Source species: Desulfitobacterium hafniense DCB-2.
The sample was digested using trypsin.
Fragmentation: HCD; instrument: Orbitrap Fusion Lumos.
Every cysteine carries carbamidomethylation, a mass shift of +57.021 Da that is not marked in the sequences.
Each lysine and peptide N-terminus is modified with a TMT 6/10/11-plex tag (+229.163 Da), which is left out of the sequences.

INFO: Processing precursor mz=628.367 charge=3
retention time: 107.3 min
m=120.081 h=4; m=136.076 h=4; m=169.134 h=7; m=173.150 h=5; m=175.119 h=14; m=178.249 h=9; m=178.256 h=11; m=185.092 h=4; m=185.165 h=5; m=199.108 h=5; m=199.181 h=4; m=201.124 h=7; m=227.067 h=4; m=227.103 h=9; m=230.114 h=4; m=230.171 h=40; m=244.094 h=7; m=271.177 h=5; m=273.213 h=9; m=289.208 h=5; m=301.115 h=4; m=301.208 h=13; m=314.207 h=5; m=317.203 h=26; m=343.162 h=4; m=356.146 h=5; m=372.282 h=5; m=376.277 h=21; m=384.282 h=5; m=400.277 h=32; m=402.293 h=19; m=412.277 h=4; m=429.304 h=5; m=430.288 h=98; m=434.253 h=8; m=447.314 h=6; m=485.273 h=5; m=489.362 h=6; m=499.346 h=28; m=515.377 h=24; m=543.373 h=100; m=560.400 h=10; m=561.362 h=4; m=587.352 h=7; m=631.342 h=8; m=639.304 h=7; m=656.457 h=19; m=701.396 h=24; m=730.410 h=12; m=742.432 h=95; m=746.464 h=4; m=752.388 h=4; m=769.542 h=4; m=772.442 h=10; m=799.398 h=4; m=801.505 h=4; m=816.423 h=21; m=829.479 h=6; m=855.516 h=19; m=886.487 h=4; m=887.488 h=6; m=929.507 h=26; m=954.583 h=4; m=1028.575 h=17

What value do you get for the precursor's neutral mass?
The neutral mass is 1882.079 Da, from (m/z − 1.00728) × 3.

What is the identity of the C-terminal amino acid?
Arginine, symbol R.

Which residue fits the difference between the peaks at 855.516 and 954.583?
Measured gap 99.067 versus residue mass 99.068: a match to valine (V).

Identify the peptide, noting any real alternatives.
AVVQDIVLDNGELLR (near certain)

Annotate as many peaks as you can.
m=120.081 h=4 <none>; m=136.076 h=4 <none>; m=169.134 h=7 <none>; m=173.150 h=5 <none>; m=175.119 h=14 <y1>; m=178.249 h=9 <none>; m=178.256 h=11 <none>; m=185.092 h=4 <none>; m=185.165 h=5 <none>; m=199.108 h=5 <none>; m=199.181 h=4 <none>; m=201.124 h=7 <none>; m=227.067 h=4 <none>; m=227.103 h=9 <none>; m=230.114 h=4 <none>; m=230.171 h=40 <whole tag>; m=244.094 h=7 <none>; m=271.177 h=5 <y2-17>; m=273.213 h=9 <a1>; m=289.208 h=5 <none>; m=301.115 h=4 <int(NGE)>; m=301.208 h=13 <b1>; m=314.207 h=5 <none>; m=317.203 h=26 <none>; m=343.162 h=4 <int(VQD)>; m=356.146 h=5 <none>; m=372.282 h=5 <a2>; m=376.277 h=21 <none>; m=384.282 h=5 <none>; m=400.277 h=32 <b2>; m=402.293 h=19 <none>; m=412.277 h=4 <none>; m=429.304 h=5 <none>; m=430.288 h=98 <none>; m=434.253 h=8 <none>; m=447.314 h=6 <none>; m=485.273 h=5 <none>; m=489.362 h=6 <none>; m=499.346 h=28 <b3>; m=515.377 h=24 <none>; m=543.373 h=100 <none>; m=560.400 h=10 <none>; m=561.362 h=4 <none>; m=587.352 h=7 <y5>; m=631.342 h=8 <none>; m=639.304 h=7 <none>; m=656.457 h=19 <none>; m=701.396 h=24 <y6>; m=730.410 h=12 <none>; m=742.432 h=95 <b5>; m=746.464 h=4 <none>; m=752.388 h=4 <none>; m=769.542 h=4 <none>; m=772.442 h=10 <none>; m=799.398 h=4 <y7-17>; m=801.505 h=4 <none>; m=816.423 h=21 <y7>; m=829.479 h=6 <none>; m=855.516 h=19 <b6>; m=886.487 h=4 <none>; m=887.488 h=6 <none>; m=929.507 h=26 <y8>; m=954.583 h=4 <b7>; m=1028.575 h=17 <y9>

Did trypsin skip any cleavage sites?
Missed sites: 0.

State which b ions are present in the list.
b1, b2, b3, b5, b6 and b7.

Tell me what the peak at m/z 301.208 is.
The identity of the m/z 301.208 peak is b1: the first residue (A), charge 1+.

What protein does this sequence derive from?
PRC-barrel domain-containing protein (Dhaf_3061, B8G023), residues 225 to 239.